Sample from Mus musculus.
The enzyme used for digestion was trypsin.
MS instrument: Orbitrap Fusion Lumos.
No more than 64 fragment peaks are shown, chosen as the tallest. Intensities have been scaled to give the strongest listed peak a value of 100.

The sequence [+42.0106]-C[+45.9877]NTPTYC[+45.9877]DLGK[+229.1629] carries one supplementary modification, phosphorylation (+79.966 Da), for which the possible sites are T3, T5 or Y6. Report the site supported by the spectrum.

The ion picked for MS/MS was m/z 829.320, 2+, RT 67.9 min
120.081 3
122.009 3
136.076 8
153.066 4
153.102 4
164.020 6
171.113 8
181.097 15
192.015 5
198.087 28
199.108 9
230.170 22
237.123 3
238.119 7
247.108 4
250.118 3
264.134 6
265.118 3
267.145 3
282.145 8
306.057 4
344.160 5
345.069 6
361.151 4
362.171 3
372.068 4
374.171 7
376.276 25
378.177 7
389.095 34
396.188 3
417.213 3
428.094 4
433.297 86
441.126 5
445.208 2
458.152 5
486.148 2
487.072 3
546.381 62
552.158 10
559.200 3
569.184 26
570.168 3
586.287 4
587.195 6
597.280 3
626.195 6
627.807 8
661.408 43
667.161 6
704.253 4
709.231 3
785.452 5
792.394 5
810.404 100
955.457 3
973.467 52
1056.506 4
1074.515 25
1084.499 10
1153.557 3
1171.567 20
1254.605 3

On the basis of y_8^2+ at 586.287, y_7 at 1074.515 and y_8 at 1171.567, the site that fits is T3, not T5. Take y_6 at 973.467, y_7 at 1074.515 and y_8 at 1171.567: this evidence fits T3 and not Y6. Answer: T3 ([+42.0106]-C[+45.9877]NT[+79.9663]PTYC[+45.9877]DLGK[+229.1629]).

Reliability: 0.99
What each peak is:
- 810.404: y_5
- 433.297: y_2
- 546.381: y_3
- 973.467: y_6
- 661.408: y_4
- 389.095: b_3-H3PO4
- 376.276: y_1
- 1074.515: y_7
- 230.170: tag ion
- 1171.567: y_8
- 181.097: internal PT-H2O
- 199.108: internal PT
- 136.076: immonium Y
- 171.113: internal LG
- 627.807: y_9-H3PO4^2+
- 667.161: b_5-H2O
- 587.195: b_5-H3PO4
- 626.195: internal PTYC[+45.9877]D
- 164.020: a_1
- 344.160: internal PTY-H2O
- 792.394: y_5-H2O
- 192.015: b_1
- 1056.506: y_7-H2O
- 306.057: b_2
- 428.094: internal YC[+45.9877]D
- 586.287: y_8^2+
- 247.108: internal TY-H2O
- 1153.557: y_8-H2O
- 362.171: internal PTY
- 237.123: internal TY-CO
- 955.457: y_6-H2O
- 265.118: internal TY
- 1254.605: y_9-H3PO4
- 487.072: b_3
- 486.148: b_4-H3PO4